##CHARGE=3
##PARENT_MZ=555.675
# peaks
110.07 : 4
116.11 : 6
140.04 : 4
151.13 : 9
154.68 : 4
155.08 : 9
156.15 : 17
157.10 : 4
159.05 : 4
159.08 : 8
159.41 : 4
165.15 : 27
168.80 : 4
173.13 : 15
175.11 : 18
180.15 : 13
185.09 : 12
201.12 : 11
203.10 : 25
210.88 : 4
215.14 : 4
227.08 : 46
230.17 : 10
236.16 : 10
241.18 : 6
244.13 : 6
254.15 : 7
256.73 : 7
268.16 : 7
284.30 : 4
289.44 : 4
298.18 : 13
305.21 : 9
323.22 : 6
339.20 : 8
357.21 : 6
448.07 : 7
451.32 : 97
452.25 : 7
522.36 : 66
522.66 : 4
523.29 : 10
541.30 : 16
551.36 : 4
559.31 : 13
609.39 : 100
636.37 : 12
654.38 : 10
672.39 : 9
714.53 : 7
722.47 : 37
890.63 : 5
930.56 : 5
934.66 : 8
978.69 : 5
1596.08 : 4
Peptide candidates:
- TTLTAAIATVLSAK(tmtpro) (prob. 99%)
Modified residues: a TMTpro tag on K14
Calculated mass: 1664.0045 Da
Backbone bonds with an ion: 7 of 13
Order not shown by the fragments: L3-A6, A8-V10
Peak assignments: 451.32 y1, 522.36 y2, 609.39 y3, 722.47 y4, 203.10 b2, 559.31 b6, 672.39 b7, 185.09 b2-H2O, 298.18 b3-H2O, 541.30 b6-H2O, 654.38 b7-H2O, 175.11 a2, 159.08 SA internal, 173.13 TV-CO internal, 201.12 TV internal, 215.14 TL internal, 244.13 TAA internal, 357.21 LTAA internal, 305.21 cleaved tag

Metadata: For digestion, trypsin was used. Spectra were acquired on Orbitrap Exploris 480. Charge deconvolution was applied to those fragments whose charge was readable.